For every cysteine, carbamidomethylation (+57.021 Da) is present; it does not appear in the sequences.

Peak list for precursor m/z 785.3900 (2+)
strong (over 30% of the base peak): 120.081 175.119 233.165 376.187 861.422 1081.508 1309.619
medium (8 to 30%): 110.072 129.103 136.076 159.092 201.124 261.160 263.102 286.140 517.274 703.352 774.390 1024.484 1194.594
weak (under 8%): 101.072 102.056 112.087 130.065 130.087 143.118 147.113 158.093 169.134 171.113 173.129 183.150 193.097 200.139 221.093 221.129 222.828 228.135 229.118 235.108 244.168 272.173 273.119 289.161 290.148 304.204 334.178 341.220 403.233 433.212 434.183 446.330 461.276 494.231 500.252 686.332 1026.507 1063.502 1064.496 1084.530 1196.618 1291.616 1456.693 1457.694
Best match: LFDIGYSAWNLDR [0.99]
Modified residues: none
Theoretical neutral mass: 1568.7623 Da
Mass error: +2.0 ppm
Bonds covered: 12 of 12
From protein: Glycogen [starch] synthase, liver (GYS2, P54840)
Protein positions: 117-129
Species: Homo sapiens
Precursor neutral mass: 1568.765 Da
Explained peaks:
  175.119 y1
  290.148 y2
  403.233 y3
  517.274 y4
  703.352 y5
  774.390 y6
  861.422 y7
  1024.484 y8
  1081.508 y9
  1194.594 y10
  1309.619 y11
  1456.693 y12
  261.160 b2
  376.187 b3
  158.093 y1-NH3
  273.119 y2-NH3
  500.252 y4-NH3
  686.332 y5-NH3
  1063.502 y9-H2O
  1291.616 y11-H2O
  233.165 a2
  143.118 int(IG-CO)
  171.113 int(IG)
  193.097 int(GY-CO)
  200.139 int(NL-CO)
  201.124 int(DI-CO)
  221.093 int(GY)
  228.135 int(NL)
  229.118 int(DI)
  235.108 int(FD-CO)
  263.102 int(FD)
  286.140 int(DIG)
  334.178 int(IGY)
  433.212 int(FDIG)
  112.087 Imm-R-NH3
  120.081 Imm-F
  136.076 Imm-Y
  159.092 Imm-W
  1064.496 y9-H2O iso1
  1457.694 y12 iso1

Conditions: The sample originates from Homo sapiens. Sample conditions: material: liver tissue; method: LC-MS/MS, Q Exactive HF. Precursor fragmentation: HCD.